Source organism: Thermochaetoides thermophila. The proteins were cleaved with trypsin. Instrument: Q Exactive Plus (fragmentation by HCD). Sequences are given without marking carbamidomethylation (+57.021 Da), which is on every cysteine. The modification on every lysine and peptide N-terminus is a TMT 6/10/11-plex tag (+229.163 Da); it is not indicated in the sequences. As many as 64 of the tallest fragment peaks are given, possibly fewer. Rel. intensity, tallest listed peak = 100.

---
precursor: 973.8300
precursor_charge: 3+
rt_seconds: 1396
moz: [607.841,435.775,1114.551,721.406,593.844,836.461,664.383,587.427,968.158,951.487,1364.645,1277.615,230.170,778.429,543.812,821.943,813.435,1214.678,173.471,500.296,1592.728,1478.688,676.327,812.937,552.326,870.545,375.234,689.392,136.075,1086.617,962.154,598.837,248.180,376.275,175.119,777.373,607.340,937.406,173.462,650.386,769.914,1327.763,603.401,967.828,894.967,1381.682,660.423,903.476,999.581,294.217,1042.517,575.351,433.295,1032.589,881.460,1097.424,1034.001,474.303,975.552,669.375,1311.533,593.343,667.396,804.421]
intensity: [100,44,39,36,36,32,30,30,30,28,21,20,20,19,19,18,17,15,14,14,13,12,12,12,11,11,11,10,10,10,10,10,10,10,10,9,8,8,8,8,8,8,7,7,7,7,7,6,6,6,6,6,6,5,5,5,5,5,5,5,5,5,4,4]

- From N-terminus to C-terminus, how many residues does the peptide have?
  It has 21 residues.

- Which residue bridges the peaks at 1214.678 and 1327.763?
  The match is leucine or isoleucine (L/I): gap 113.085, residue mass 113.084.

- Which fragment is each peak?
  136.075 -> imm. Y | 175.119 -> y1 | 230.170 -> cleaved tag | 294.217 -> b1²⁺ | 375.234 -> y3 | 435.775 -> b4²⁺ | 474.303 -> y4 | 500.296 -> b5²⁺ | 543.812 -> b6²⁺ | 575.351 -> y5 | 587.427 -> b1 | 598.837 -> b7-H2O²⁺ | 607.841 -> b7²⁺ | 664.383 -> b8²⁺ | 689.392 -> y6 | 721.406 -> b9²⁺ | 769.914 -> b10-NH3²⁺ | 778.429 -> b10²⁺ | 812.937 -> b11-H2O²⁺ | 813.435 -> b11-NH3²⁺ | 821.943 -> b11²⁺ | 836.461 -> y7 | 870.545 -> b4 | 894.967 -> b12-NH3²⁺ | 903.476 -> b12²⁺ | 951.487 -> y8 | 967.828 -> parent-H2O³⁺ | 968.158 -> parent-NH3³⁺ | 999.581 -> b5 | 1034.001 -> b14-NH3²⁺ | 1042.517 -> b14²⁺ | 1086.617 -> b6 | 1114.551 -> y9 | 1214.678 -> b7 | 1277.615 -> y10 | 1327.763 -> b8 | 1364.645 -> y11 | 1478.688 -> y12 | 1592.728 -> y13

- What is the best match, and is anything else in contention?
  #1 KPADESQINNSYYDFNTVSLR, probability 99%

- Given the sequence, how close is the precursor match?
  Error -4.6 ppm vs. calculated m/z 973.8345.

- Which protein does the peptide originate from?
  DNA-directed RNA polymerases I and III subunit RPAC1 (CTHT_0057070, G0SCF9, Chaetomium thermophilum), residues 134 to 154.